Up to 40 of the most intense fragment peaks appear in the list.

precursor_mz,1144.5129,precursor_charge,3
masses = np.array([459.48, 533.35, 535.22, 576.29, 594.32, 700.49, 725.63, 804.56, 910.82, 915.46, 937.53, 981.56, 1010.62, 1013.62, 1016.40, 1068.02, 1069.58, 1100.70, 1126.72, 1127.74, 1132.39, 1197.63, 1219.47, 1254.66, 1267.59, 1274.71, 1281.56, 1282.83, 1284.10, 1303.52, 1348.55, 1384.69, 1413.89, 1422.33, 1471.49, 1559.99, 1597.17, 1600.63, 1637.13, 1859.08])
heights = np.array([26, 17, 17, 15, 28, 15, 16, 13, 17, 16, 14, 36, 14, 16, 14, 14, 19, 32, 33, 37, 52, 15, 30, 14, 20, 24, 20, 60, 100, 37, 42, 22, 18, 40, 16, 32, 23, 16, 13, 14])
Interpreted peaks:
y8-H2O: 915.46
b29 3+: 981.56
b30 3+: 1010.62
y18 2+: 1016.40
y23 2+: 1219.47
y24 2+: 1254.66
y25 2+: 1282.83
b14: 1303.52
y26 2+: 1348.55
b28 2+: 1413.89
b29 2+: 1471.49
y30 2+: 1559.99
b17: 1600.63
Proposed sequence: SPEYSTAMGAGGGHPEAFESSTPLHQAEDSQ[Deamidated]VR 20% / SPEYSTAMGAGGGHPEAFESSTPLHQAEDSQVR as its M+1 isotope 15% / SPEYSTAMGAGGGHPEAFESSTPLHQ[Deamidated]AEDSQVR 15%
Observed mass: 3430.517 Da

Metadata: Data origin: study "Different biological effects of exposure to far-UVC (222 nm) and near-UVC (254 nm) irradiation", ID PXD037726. Sample organism: Homo sapiens. Recorded for this sample: strain: reconstructed human skin (full-thickness, in vitro); material: epidermis; treatment: unirradiated control; time: 0 hour. The protease used was trypsin. The peptide ions were fragmented by CID; the mass spectrometer was LTQ Orbitrap Velos. Fragment m/z values are accurate only to about 0.5.